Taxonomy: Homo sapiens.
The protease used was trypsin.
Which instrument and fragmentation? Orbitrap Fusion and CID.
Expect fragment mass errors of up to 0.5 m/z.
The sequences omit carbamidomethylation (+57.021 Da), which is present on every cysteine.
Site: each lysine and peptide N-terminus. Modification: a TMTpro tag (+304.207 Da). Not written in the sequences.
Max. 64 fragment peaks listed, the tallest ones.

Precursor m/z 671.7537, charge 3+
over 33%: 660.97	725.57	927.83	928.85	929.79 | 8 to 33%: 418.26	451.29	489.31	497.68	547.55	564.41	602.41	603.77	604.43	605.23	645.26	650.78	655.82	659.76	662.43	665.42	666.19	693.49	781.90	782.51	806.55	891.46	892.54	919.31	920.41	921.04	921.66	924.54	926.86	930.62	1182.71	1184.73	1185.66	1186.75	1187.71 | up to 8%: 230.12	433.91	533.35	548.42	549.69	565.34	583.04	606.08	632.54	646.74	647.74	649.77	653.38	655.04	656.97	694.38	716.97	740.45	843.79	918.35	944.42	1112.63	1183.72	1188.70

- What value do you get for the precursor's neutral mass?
  Subtract 1.00728 from the m/z and multiply the result by 3: 2012.239 Da.

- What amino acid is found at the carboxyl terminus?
  Lysine, i.e. K.

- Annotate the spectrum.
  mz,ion
451.29,y1 +K
564.41,y2 +L
693.49,y3 +E
806.55,y4 +I
920.41,y5 +N
433.91,b2++ +KE
497.68,b3++ +Q
547.55,b4++ +V
604.43,b5++ +N
660.97,b6++ +I
725.57,b7++ +E
781.90,b8++ +L
565.34,y2 iso1
694.38,y3 iso1

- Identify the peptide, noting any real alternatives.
  KEQVNIELK (99%)